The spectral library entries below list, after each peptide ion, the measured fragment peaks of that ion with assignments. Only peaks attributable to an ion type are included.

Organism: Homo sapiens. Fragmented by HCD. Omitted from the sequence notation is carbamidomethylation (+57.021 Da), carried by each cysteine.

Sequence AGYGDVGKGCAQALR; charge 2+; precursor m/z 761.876
(129.066,1) = b(2)+
(133.043,2) = imm. C(cam)
(136.076,44) = imm. Y
(158.092,2) = y(1)-NH3+
(175.119,19) = y(1)+
(186.124,11) = int. GK
(193.097,6) = int. GY-CO
(221.092,7) = int. GY
(264.134,1) = a(3)+
(271.176,2) = y(2)-NH3+
(272.124,2) = int. GDV
(274.119,1) = b(3)-H2O+
(278.113,4) = int. GYG
(285.192,2) = int. VGK
(288.203,4) = y(2)+
(289.097,1) = int. GCA
(292.129,7) = b(3)+
(321.156,3) = a(4)+
(329.145,2) = int. GDVG
(336.119,22) = int. YGD
(342.214,2) = y(3)-NH3+
(349.150,6) = b(4)+
(359.240,9) = y(3)+
(393.140,12) = int. GYGD
(403.199,2) = b(9)++
(417.154,1) = int. GCAQ
(436.182,6) = a(5)+
(446.167,9) = b(5)-H2O+
(452.244,8) = y(8)++
(464.177,24) = b(5)+
(480.755,15) = y(9)++
(487.299,6) = y(4)+
(530.290,18) = y(10)++
(535.251,9) = a(6)+
(545.234,3) = b(6)-H2O+
(558.335,10) = y(5)+
(563.246,4) = b(6)+
(587.803,6) = y(11)++
(592.274,1) = a(7)+
(602.256,2) = b(7)-H2O+
(607.308,1) = y(12)-H2O++
(616.314,16) = y(12)++
(620.268,2) = b(7)+
(688.840,1) = y(13)-H2O++
(697.845,10) = y(13)++
(718.366,11) = y(6)+
(726.356,11) = y(14)++
(748.361,2) = b(8)+
(752.871,6) = prec-H2O++
(758.357,2) = y(7)-NH3+
(775.387,78) = y(7)+
(805.382,2) = b(9)+
(886.459,2) = y(8)-NH3+
(903.482,22) = y(8)+
(943.478,6) = y(9)-NH3+
(960.504,100) = y(9)+
(965.415,1) = b(10)+
(1042.552,1) = y(10)-NH3+
(1059.572,25) = y(10)+
(1174.599,9) = y(11)+
(1214.600,2) = y(12)-NH3+
(1231.621,17) = y(12)+
(1394.682,2) = y(13)+
How sure: 99%